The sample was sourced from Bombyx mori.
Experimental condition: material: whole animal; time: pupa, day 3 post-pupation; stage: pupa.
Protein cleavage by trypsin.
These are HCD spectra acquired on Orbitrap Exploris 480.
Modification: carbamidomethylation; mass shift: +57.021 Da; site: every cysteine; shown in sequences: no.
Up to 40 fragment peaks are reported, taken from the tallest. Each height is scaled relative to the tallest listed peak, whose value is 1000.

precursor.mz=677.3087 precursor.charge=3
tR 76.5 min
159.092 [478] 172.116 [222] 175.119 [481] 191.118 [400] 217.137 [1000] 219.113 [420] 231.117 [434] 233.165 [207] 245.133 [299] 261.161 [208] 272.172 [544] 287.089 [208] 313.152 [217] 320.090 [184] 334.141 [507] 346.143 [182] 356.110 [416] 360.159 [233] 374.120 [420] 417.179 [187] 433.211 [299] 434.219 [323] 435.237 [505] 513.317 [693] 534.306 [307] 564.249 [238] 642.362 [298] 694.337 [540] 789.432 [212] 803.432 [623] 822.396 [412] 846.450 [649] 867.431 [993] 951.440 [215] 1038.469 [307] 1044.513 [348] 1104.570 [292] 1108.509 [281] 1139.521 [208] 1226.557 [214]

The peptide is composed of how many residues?
Residue count: 17.

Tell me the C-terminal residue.
Arginine (R).

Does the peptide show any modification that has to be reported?
No reportable modification.

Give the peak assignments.
  175.119 y1
  272.172 y2
  435.237 y3
  534.306 y4
  694.337 y5
  822.396 y6
  951.440 y7
  1038.469 y8
  1139.521 y9
  1226.557 y10
  219.113 b2
  191.118 a2
  313.152 int. PSQ
  159.092 W immonium

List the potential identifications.
* FASPSQWSTSEQCVYPR 99%

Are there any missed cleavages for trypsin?
Missed cleavages: none.